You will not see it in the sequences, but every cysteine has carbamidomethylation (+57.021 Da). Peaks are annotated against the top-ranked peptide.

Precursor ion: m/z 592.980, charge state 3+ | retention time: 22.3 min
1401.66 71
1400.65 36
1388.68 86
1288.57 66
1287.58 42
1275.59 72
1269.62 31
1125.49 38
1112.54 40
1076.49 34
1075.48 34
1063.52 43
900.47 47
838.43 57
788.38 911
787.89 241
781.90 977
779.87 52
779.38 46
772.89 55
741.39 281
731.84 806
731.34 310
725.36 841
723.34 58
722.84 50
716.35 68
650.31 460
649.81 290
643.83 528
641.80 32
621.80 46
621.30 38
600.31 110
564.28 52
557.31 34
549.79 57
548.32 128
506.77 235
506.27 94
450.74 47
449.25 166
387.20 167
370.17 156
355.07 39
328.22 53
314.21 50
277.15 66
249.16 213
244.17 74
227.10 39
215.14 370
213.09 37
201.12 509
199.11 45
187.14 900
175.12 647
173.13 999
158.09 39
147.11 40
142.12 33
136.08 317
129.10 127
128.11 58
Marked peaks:
ion	m/z
y14++	781.90
a2	187.14
y13++	725.36
y1	175.12
y12++	643.83
b2	215.14
immonium Y	136.08
y7	741.39
int(IY-CO)	249.16
y3	387.20
y8++	449.25
y3-NH3	370.17
y11++	600.31
y9++	506.27
y13-H2O++	716.35
int(IY)	277.15
y10++	549.79
y14-H2O++	772.89
b3	328.22
y1-NH3	158.09
int(PD)	213.09
y5	557.31
y12-NH3	1269.62
Best match: TIIYSTSNRPSGIPDR, firm, 99%
Protein match: Ig-like domain-containing protein (A0A452RJL6)

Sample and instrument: The biological source of the sample is Ursus arctos arctos. The sample: material: blood plasma (EDTA); extract: 50K MWCO filter permeate. The digestion used trypsin. How were the spectra acquired? On Q Exactive HF, using HCD.